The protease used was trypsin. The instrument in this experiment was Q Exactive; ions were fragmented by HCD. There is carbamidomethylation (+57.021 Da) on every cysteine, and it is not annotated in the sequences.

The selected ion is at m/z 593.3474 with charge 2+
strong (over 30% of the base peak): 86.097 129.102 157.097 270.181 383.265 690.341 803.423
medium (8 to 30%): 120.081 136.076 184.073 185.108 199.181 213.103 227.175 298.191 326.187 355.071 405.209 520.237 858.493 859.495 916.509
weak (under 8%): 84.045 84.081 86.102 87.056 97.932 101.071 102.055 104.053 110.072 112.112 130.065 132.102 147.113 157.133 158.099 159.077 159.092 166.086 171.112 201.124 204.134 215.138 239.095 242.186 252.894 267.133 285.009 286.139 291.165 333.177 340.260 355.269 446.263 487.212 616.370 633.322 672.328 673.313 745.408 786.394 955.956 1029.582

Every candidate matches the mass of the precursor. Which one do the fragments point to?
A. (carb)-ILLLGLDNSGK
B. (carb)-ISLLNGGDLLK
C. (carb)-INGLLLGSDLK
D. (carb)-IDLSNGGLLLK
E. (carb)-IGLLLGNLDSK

A
For the b and y ions, the match counts are 12 for A, 3 for B, 3 for C, 3 for D and 5 for E.

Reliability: very likely, 90%
Fragment matches: 84.081 -> imm. K-NH3; 86.097 -> imm. L/I; 87.056 -> imm. N; 129.102 -> a1; 147.113 -> y1; 157.097 -> b1; 158.099 -> b1 iso1; 171.112 -> internal LG; 199.181 -> internal LL-CO; 204.134 -> y2; 227.175 -> internal LL; 242.186 -> a2; 270.181 -> b2; 286.139 -> internal GLD; 291.165 -> y3; 340.260 -> internal LLL; 355.269 -> a3; 383.265 -> b3; 405.209 -> y4; 520.237 -> y5; 633.322 -> y6; 672.328 -> y7-H2O; 673.313 -> y7-NH3; 690.341 -> y7; 786.394 -> y8-NH3; 803.423 -> y8; 916.509 -> y9